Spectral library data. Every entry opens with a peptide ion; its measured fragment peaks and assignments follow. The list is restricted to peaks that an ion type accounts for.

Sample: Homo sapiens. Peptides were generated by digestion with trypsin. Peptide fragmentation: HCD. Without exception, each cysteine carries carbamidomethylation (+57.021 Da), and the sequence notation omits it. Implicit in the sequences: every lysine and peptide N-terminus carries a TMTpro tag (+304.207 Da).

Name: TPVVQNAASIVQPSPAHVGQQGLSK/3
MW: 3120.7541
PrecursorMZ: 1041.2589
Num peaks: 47
110.071 23 imm. H
186.087 9 internal-NA
228.134 13 internal-VQ
243.108 12 internal-QN
305.216 14 cleaved tag
342.177 7 internal-VQN
378.268 14 a1
406.263 100 b1
451.321 16 y1
462.246 9 internal-PAHVG
490.240 8 internal-PSPAH
538.351 27 y2
574.390 13 a3
589.310 9 internal-PSPAHV
602.384 65 b3
629.365 10 y9^2
651.438 8 y3
701.452 64 b4
708.457 27 y4
713.408 13 y11^2
713.911 21 y11^2 isotope
805.453 16 y13^2
805.954 23 y13^2 isotope
819.494 9 y5-NH3
829.509 32 b5
836.515 15 y5
860.972 10 y14-NH3^2
861.470 20 y14-NH3^2 isotope
943.555 15 b6
1014.594 15 b7
1015.592 16 b7 isotope
1021.595 55 y7
1085.625 14 b8
1086.628 15 b8 isotope
1120.665 22 y8
1121.666 24 y8 isotope
1154.648 12 b9-H2O
1155.651 15 b9-H2O isotope
1172.661 16 b9
1257.725 14 y9
1267.722 9 b10-H2O
1268.727 12 b10-NH3
1384.821 8 b11
1385.813 13 b11 isotope
1425.816 13 y11
1426.819 22 y11 isotope
1512.872 9 b12
Estimated confidence: secure

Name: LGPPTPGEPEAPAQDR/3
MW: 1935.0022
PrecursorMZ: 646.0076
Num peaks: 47
141.102 2 internal-AP-CO
155.081 42 internal-GP
169.097 3 internal-AP
175.119 23 y1
181.097 3 internal-PT-H2O
199.107 16 internal-PT
209.092 2 internal-EP-H2O
227.102 24 internal-EP
256.129 12 internal-TPG
278.149 2 internal-PPT-H2O
284.124 36 internal-PGE
290.145 2 y2
293.651 4 y5^2
296.160 3 internal-PPT
297.155 4 internal-PAQ
298.139 12 internal-PEA
305.215 7 cleaved tag
381.177 2 internal-PGEP
390.304 13 a1
412.182 5 internal-PAQD
418.205 3 y3
418.299 33 b1
442.217 11 y8^2
475.321 100 b2
489.240 5 y4
510.217 2 internal-PGEPE
569.266 9 y5-NH3
572.373 9 b3
579.276 3 internal-PPTPGE
581.255 2 internal-PGEPEA
583.772 2 y11^2
586.293 50 y5
640.303 4 y6-NH3
657.329 45 y6
742.478 14 a5
752.462 9 b5-H2O
768.360 3 y7-H2O
770.473 32 b5
786.372 21 y7
866.401 5 y8-NH3
883.424 100 y8
924.547 2 b7
1012.465 5 y9
1051.477 3 y10-H2O
1053.589 5 b8
1069.488 17 y10
1166.541 21 y11
Estimated confidence: secure